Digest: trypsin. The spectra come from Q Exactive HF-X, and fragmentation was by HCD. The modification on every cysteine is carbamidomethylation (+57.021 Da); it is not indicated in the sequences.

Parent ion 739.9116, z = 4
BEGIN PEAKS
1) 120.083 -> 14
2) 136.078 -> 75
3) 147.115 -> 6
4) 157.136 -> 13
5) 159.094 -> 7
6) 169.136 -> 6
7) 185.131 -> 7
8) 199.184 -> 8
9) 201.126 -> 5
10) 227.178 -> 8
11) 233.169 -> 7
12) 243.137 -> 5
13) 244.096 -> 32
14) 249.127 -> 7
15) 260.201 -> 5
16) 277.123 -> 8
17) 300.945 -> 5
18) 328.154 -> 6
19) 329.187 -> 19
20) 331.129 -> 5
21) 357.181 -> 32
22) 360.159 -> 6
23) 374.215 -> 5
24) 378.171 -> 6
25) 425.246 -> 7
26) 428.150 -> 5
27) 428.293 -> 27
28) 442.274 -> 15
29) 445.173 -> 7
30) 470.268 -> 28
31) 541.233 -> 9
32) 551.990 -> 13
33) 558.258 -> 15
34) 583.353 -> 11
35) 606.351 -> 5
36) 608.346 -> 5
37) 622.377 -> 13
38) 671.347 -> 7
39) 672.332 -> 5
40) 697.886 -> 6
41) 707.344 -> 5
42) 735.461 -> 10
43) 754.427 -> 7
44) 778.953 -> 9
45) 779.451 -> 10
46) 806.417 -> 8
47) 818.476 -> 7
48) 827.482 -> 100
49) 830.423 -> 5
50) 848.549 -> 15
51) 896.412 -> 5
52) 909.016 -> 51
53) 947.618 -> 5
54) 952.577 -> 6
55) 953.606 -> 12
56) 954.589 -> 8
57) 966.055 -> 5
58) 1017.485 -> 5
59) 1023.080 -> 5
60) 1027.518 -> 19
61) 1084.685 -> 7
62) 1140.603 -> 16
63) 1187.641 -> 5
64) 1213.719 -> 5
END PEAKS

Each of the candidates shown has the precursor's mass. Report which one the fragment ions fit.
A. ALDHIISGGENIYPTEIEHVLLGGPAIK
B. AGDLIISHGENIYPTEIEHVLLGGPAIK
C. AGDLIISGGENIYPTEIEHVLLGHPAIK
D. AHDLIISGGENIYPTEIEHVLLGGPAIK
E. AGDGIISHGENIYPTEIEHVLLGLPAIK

Choice C (AGDLIISGGENIYPTEIEHVLLGHPAIK).

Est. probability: 99%
Fragment annotation:
imm. Y 136.078
y1 147.115
internal-AI-CO 157.136
internal-AI 185.131
internal-LI-CO 199.184
internal-IS 201.126
internal-LI 227.178
internal-EI 243.137
b3 244.096
y2 260.201
internal-PTE 328.154
a4 329.187
internal-SGGE 331.129
b4 357.181
internal-IYP 374.215
y4 428.293
a5 442.274
b5 470.268
y15 3+ 551.990
b6 583.353
y16 3+ 606.351
y6 622.377
internal-PTEIEH 707.344
y7 735.461
y14 2+ 778.953
y14 2+ iso1 779.451
y15-H2O 2+ 818.476
y15 2+ 827.482
y8 848.549
y16 2+ 909.016
y9 947.618
b11 1027.518
y10 1084.685
b12 1140.603
y22 2+ 1187.641
y11 1213.719